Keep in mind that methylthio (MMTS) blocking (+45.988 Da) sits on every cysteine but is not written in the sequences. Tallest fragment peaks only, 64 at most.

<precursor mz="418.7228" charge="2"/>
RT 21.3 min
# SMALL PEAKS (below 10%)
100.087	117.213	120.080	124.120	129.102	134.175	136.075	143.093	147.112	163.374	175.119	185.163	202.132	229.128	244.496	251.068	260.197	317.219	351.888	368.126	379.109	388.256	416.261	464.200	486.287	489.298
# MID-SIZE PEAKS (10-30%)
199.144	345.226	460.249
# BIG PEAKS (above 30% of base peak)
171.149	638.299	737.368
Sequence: VVCTAGLK - 99%
Mods: only the fixed ones | Molecular formula: C35H65N9O10S2 | Precursor mass error: +1.8 ppm | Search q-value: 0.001 | Protein: Pappalysin-1 (PAPPA, Q13219) | Order not shown by the fragments: none
Explained peaks:
129.102: y1-H2O
147.112: y1
171.149: a2
199.144: b2
260.197: y2
317.219: y3
379.109: int. CTAG
388.256: y4
489.298: y5
638.299: y6
737.368: y7

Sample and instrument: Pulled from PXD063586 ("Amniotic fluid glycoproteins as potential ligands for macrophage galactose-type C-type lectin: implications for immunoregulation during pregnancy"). The biological source of the sample is Homo sapiens. Proteins were digested with trypsin. Source instrument: Orbitrap Exploris 480.